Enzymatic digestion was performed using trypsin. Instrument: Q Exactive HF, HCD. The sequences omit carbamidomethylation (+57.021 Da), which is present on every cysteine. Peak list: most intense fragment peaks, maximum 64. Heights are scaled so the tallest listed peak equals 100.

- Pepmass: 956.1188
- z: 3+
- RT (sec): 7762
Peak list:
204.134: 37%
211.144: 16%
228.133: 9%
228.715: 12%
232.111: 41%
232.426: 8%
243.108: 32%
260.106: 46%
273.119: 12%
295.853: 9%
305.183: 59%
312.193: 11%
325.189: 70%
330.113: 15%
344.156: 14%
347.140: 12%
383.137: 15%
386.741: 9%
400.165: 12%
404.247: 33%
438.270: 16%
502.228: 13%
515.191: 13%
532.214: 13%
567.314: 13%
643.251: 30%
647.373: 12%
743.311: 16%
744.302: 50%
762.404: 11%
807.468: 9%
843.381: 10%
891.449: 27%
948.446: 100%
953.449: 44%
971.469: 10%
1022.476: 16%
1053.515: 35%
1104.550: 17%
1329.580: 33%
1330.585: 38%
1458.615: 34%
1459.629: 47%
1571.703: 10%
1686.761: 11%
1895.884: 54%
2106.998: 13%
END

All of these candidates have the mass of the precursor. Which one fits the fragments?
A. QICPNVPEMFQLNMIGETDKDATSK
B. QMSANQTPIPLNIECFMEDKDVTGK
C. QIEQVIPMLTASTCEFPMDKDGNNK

Candidate B. Counting the matched b and y ions gives 1 for A, 18 for B and 0 for C.

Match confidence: confident
Interpreted peaks: 204.134 = y2, 305.183 = y3, 404.247 = y4, 647.373 = y6, 762.404 = y7, 891.449 = y8, 1022.476 = y9, 1329.580 = y11, 1458.615 = y12, 1571.703 = y13, 843.381 = y14^2+, 1895.884 = y16, 948.446 = y16^2+, 1053.515 = y18^2+, 260.106 = b2, 347.140 = b3, 532.214 = b5, 971.469 = b9, 330.113 = b3-NH3, 400.165 = b4-H2O, 515.191 = b5-NH3, 643.251 = b6-NH3, 743.311 = b7-H2O, 744.302 = b7-NH3, 953.449 = b9-H2O, 232.111 = a2, 211.144 = internal-PI, 228.133 = internal-LN, 243.108 = internal-NQ, 273.119 = internal-SAN, 312.193 = internal-TPI, 325.189 = internal-PLN, 344.156 = internal-NQT, 438.270 = internal-IPLN, 567.314 = internal-PLNIE, 1330.585 = y11 M+1, 1459.629 = y12 M+1